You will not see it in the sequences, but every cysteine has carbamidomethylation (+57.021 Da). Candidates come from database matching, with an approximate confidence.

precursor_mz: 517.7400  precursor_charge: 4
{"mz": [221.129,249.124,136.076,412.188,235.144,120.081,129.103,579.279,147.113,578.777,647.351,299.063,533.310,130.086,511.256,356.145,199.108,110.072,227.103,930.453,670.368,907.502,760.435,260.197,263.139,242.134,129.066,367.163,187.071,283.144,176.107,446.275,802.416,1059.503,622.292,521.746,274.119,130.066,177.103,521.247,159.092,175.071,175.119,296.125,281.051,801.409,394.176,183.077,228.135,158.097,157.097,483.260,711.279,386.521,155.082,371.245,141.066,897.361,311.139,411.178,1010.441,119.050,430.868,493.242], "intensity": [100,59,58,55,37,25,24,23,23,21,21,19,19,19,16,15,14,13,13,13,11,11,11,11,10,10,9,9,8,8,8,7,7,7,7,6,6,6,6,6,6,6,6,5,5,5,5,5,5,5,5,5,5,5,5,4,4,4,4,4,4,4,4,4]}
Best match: TFYVQADSPEEMHSWIK, probability 90%
Modified residues: none
Precursor mass error: -4.8 ppm
Share of listed intensity explained: 78%
Backbone bonds with an ion: 13 of 16
Protein's organism: Homo sapiens
Measured neutral mass: 2066.931 Da
Assignments:
a2	221.129
b2	249.124
Y immonium	136.076
b3	412.188
int(YV-CO)	235.144
F immonium	120.081
y1-H2O	129.103
y9 2+ M+1	579.279
y1	147.113
y9 2+	578.777
y4	533.310
y1-NH3	130.086
b4	511.256
int(PEE)	356.145
int(PE-CO)	199.108
H immonium	110.072
int(PE)	227.103
y7	930.453
y5	670.368
y2	260.197
int(YV)	263.139
int(AD)	187.071
int(FY-CO)	283.144
y3	446.275
y8	1059.503
y10 2+	622.292
y8-H2O 2+ M+1	521.746
int(SW)	274.119
y8-H2O 2+	521.247
W immonium	159.092
y6	801.409
b3-H2O	394.176
int(VQ)	228.135
a4	483.260
int(PEEMHS)	711.279
int(FY)	311.139
int(HSW)	411.178
b4-H2O	493.242

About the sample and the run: The sample was sourced from Homo sapiens. Digestion was done with trypsin. Fragmentation = HCD.